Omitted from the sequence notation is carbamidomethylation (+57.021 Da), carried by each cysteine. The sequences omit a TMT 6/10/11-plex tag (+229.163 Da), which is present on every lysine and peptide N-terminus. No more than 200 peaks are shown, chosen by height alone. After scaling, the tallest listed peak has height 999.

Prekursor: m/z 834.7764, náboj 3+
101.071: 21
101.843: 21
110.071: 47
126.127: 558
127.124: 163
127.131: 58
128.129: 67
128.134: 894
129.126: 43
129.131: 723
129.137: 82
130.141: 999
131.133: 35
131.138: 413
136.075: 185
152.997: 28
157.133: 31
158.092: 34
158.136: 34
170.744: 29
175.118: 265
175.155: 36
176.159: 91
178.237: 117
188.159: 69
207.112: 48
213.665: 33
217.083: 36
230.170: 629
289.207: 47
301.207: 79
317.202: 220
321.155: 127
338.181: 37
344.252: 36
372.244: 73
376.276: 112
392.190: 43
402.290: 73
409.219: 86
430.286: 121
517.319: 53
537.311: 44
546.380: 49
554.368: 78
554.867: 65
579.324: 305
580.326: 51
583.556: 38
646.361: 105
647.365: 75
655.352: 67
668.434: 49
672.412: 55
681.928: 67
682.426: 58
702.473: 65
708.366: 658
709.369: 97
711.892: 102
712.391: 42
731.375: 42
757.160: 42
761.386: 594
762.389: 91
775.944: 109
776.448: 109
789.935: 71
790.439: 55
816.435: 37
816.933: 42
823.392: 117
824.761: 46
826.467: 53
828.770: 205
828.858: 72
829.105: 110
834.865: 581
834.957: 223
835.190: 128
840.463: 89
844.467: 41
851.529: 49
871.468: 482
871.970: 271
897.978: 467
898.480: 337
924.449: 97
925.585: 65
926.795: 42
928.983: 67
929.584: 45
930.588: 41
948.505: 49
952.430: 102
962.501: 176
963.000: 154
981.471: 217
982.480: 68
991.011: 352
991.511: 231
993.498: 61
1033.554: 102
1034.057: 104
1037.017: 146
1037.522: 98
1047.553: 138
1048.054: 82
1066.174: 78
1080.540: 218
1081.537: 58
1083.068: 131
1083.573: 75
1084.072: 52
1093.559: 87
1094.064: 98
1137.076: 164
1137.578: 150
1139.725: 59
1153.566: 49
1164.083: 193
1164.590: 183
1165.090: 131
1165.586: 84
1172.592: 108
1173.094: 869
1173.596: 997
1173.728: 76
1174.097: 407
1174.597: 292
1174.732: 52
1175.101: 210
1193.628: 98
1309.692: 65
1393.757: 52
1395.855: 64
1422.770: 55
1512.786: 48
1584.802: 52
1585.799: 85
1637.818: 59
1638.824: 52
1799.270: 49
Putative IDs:
* SLSEDYGVLKEDEGIAYR - 99%
Chemical formula: C105[13C]8H178N24[15N]2O37
Calculated mass: 2501.3055 Da
Error: +0.7 ppm
Bonds covered: 17 of 17
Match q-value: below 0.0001
Protein: Peroxiredoxin-2 (PRDX2, A0ABI8ARQ5)
Protein's organism: Felis catus
Precursor neutral mass: 2501.307 Da
Fragment annotation:
| m/z | ion |
|---|---|
| 126.127 | reporter ion |
| 127.124 | reporter ion |
| 127.131 | reporter ion |
| 128.129 | reporter ion |
| 128.134 | reporter ion |
| 129.126 | reporter ion |
| 129.131 | reporter ion |
| 129.137 | reporter ion |
| 130.141 | reporter ion |
| 131.133 | reporter ion |
| 131.138 | reporter ion |
| 136.075 | immonium Y |
| 158.092 | y1-NH3 |
| 175.118 | y1 |
| 217.083 | int(SE) |
| 230.170 | tag ion |
| 289.207 | a1 |
| 317.202 | b1 |
| 321.155 | y2-NH3 |
| 338.181 | y2 |
| 392.190 | y3-NH3 |
| 402.290 | a2 |
| 409.219 | y3 |
| 430.286 | b2 |
| 517.319 | b3 |
| 579.324 | y5 |
| 580.326 | y5 M+1 |
| 646.361 | b4 |
| 647.365 | b4 M+1 |
| 655.352 | y9++ |
| 708.366 | y6 |
| 709.369 | y6 M+1 |
| 711.892 | y10++ |
| 712.391 | y10++ M+1 |
| 731.375 | int(KEDE) |
| 761.386 | b5 |
| 762.389 | b5 M+1 |
| 775.944 | b10++ |
| 776.448 | b10++ M+1 |
| 789.935 | y12++ |
| 790.439 | y12++ M+1 |
| 823.392 | y7 |
| 828.770 | precursor-H2O+++ |
| 829.105 | precursor-H2O+++ M+1 |
| 840.463 | b11++ |
| 871.468 | y13++ |
| 871.970 | y13++ M+1 |
| 897.978 | b12++ |
| 898.480 | b12++ M+1 |
| 924.449 | b6 |
| 928.983 | y14++ |
| 952.430 | y8 |
| 962.501 | b13++ |
| 963.000 | b13++ M+1 |
| 981.471 | b7 |
| 982.480 | b7 M+1 |
| 991.011 | b14++ |
| 991.511 | b14++ M+1 |
| 993.498 | y15++ |
| 1037.017 | y16++ |
| 1037.522 | y16++ M+1 |
| 1047.553 | b15++ |
| 1048.054 | b15++ M+1 |
| 1080.540 | b8 |
| 1081.537 | b8 M+1 |
| 1083.068 | b16++ |
| 1083.573 | b16++ M+1 |
| 1084.072 | b16++ M+2 |
| 1093.559 | y17++ |
| 1094.064 | y17++ M+1 |
| 1193.628 | b9 |
| 1309.692 | y9 |
| 1422.770 | y10 |

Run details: The sample under study is from Felis catus. Experimental condition: material: kidney medulla. Protein digestion was performed with trypsin. Run on Orbitrap Fusion Lumos.